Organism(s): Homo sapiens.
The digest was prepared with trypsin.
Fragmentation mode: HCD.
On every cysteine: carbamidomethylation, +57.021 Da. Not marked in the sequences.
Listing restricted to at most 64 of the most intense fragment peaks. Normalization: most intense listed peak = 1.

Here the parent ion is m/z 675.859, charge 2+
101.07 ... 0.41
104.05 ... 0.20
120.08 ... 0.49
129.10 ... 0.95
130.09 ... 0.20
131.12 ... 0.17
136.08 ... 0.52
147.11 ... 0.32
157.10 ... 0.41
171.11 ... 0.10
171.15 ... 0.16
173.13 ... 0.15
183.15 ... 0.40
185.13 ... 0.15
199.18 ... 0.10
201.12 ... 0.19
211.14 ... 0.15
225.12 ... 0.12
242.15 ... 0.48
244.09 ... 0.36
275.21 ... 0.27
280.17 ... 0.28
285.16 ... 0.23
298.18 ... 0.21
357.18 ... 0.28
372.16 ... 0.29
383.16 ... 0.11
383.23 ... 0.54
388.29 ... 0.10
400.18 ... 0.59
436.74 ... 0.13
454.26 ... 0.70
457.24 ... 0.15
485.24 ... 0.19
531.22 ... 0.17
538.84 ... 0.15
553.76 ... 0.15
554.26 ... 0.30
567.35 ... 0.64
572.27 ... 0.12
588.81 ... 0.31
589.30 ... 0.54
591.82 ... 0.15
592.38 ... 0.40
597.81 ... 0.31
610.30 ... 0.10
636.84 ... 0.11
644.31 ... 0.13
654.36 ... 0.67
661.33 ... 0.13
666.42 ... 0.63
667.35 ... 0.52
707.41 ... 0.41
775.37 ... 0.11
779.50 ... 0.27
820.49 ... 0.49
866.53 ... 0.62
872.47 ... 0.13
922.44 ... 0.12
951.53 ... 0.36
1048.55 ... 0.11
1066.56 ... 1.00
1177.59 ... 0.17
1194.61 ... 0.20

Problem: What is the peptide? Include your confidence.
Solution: [+43.0058]-LQDMLDGFIKK, almost certain

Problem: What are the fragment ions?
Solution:
mz,ion
1066.56,y9
129.10,a1
400.18,b3
589.30,y10-NH3 2+
667.35,p-NH3 2+
820.49,y7
120.08,imm(F)
707.41,y6
157.10,b1
101.07,imm(Q)
592.38,y5
951.53,y8
244.09,QD internal
147.11,y1
597.81,y10 2+
588.81,y10-H2O 2+
275.21,y2
285.16,b2
104.05,imm(M)
130.09,y1-NH3
1194.61,y10
1177.59,y10-NH3
531.22,b4
644.31,b5
1048.55,y9-H2O
383.16,b3-NH3
388.29,y3

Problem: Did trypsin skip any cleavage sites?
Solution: Cleavage did not occur after K10; the total is 1.